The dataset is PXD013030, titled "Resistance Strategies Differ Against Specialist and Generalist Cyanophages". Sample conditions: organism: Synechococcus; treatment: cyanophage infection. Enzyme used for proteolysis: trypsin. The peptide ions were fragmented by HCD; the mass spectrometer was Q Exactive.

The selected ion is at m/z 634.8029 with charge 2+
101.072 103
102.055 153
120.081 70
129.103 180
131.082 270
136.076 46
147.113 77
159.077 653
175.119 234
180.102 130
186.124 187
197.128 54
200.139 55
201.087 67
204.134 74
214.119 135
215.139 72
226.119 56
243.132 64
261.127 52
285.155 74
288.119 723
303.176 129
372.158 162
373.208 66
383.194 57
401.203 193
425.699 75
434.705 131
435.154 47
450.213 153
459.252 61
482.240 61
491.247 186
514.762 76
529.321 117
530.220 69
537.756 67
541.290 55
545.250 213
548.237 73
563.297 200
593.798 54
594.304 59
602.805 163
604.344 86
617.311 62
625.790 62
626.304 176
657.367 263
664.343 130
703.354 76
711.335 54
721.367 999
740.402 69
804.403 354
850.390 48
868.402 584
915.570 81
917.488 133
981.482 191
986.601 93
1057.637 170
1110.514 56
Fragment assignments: 175.119 y1, 303.176 y2, 450.213 y3, 563.297 y4, 664.343 y5, 721.367 y6, 868.402 y7, 434.705 y7^2+, 981.482 y8, 491.247 y8^2+, 159.077 b2, 288.119 b3, 401.203 b4, 548.237 b5, 657.367 y6-CH4SO, 703.354 y6-H2O, 804.403 y7-CH4SO, 850.390 y7-H2O, 425.699 y7-H2O^2+, 917.488 y8-CH4SO, 482.240 y8-H2O^2+, 383.194 b4-H2O, 131.082 a2, 373.208 a4, 602.805 precursor-CH4SO^2+, 197.128 int. TL-H2O, 201.087 int. AE, 215.139 int. TL, 243.132 int. EL, 261.127 int. LM[Oxidation], 101.072 Imm-Q, 102.055 Imm-E
Proposed peptide: SAELM[Oxidation]GTLM[Oxidation]QR (prob. 99%)
Modifications: oxidation on M5 and oxidation on M9 | Molecular formula: C50H89N15O19S2 | Calculated monoisotopic mass: 1267.5901 Da | Mass error: +0.9 ppm | Explained intensity: 69% | Backbone bonds with an ion: 9 of 10 | Observed mass: 1267.591 Da | Order taken from the database: S1-A2